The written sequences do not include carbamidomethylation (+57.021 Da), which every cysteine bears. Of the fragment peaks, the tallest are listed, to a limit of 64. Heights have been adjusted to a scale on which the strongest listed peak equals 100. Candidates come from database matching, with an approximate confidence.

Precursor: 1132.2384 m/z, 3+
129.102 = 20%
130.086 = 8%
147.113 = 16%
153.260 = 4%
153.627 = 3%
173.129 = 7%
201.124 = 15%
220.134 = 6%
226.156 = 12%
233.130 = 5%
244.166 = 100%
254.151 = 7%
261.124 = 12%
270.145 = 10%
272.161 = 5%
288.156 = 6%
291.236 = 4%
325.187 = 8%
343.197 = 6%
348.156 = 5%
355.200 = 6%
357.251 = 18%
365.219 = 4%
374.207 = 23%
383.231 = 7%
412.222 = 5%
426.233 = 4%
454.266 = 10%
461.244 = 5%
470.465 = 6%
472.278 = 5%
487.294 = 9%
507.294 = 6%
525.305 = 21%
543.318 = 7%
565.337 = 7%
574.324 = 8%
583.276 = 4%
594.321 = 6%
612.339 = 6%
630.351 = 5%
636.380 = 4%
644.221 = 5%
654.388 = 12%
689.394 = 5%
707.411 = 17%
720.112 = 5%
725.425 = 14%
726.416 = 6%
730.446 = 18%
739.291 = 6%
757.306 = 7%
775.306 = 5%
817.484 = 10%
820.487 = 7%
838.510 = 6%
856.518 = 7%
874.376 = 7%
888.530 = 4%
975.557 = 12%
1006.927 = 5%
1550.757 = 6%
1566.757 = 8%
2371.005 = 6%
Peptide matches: {"TVSLAASLISN(deam)GDADTIVVGGSENM(ox)SASPYLIPK": "weak", "TVSLAASLISNGDADTIVVGGSENM(ox)SASPYLIPK as its M+1 isotope": "very weak"}
Measured neutral mass: 3393.693 Da
Labelled peaks for the leading candidate: y1-H2O at 129.10, y1-NH3 at 130.09, y1 at 147.11, a2 at 173.13, b2 at 201.12, y2-H2O at 226.16, int. PY-CO at 233.13, y2 at 244.17, int. SLA-H2O at 254.15, int. PY at 261.12, b3-H2O at 270.15, int. SLA at 272.16, b3 at 288.16, int. SLAA at 343.20, int. SPY at 348.16, y3 at 357.25, int. PYL at 374.21, b4-H2O at 383.23, b5-H2O at 454.27, int. SPYL at 461.24, b5 at 472.28, int. PYLI at 487.29, b6-H2O at 525.31, b6 at 543.32, b7-H2O at 612.34, b7 at 630.35, b8-H2O at 725.43, y6 at 730.45, y7 at 817.48, b9-H2O at 838.51, b9 at 856.52, y8 at 888.53, y9 at 975.56, y15 at 1566.76

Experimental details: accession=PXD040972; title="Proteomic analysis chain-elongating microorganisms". Cell pellets lysed by bead beating in TEAB/NaDOC/B-PER, TCA precipitation, reduction, alkylation, trypsin digestion, HLB SPE; nanoLC C18 (EASY-nLC 1200) with Q Exactive Plus Orbitrap, DDA top 10, label-free quantification. Recorded for this sample: organism: Clostridium kluyveri-dominated enrichment culture; material: cell pellet; medium: mineral medium. The proteins had been digested by trypsin. The experiment used HCD for fragmentation.